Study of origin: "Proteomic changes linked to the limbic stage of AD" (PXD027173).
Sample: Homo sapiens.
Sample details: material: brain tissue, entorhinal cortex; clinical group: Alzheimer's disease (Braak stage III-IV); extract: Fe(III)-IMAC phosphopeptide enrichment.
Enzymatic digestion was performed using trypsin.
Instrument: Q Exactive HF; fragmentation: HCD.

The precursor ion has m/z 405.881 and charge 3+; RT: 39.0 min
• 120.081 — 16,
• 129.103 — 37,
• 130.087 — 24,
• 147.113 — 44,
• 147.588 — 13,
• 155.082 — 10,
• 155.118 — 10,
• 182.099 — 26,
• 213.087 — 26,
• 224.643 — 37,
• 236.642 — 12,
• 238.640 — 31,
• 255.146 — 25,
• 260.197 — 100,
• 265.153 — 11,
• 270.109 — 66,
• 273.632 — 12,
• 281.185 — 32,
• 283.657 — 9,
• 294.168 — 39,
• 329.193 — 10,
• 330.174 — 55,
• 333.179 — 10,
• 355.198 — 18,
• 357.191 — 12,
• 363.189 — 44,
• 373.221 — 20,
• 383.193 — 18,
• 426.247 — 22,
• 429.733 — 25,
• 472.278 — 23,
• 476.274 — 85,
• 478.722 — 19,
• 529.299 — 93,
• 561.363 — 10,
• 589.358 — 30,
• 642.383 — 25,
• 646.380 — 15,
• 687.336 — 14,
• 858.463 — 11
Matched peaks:
129.103: y1-H2O
130.087: y1-NH3
147.113: y1
147.588: b2++
155.082: internal GP
182.099: b3-H3PO4++
213.087: internal PD
236.642: y4++
238.640: b4-H3PO4++
260.197: y2
265.153: y5++
270.109: internal GPD
294.168: b2
363.189: b3-H3PO4
373.221: precursor-H3PO4+++
383.193: internal IGPD
429.733: b8-H3PO4++
472.278: y4
476.274: b4-H3PO4
478.722: b8++
529.299: y5
589.358: b5-H3PO4
642.383: y6
646.380: b6-H3PO4
687.336: b5
858.463: b8-H3PO4
Candidates:
1. RHS[Phospho]LIGPDIK (firm, 99%)
Formula: C50H87N16O17P; Intensity explained: 76%; Bond coverage: 6 of 9; Protein: Multiple PDZ domain protein (MPDZ, O75970); Residues: 1076-1085; Protein's organism: Homo sapiens; Order not fixed by the main ion series: R1-H2, S3-L4, P7-D8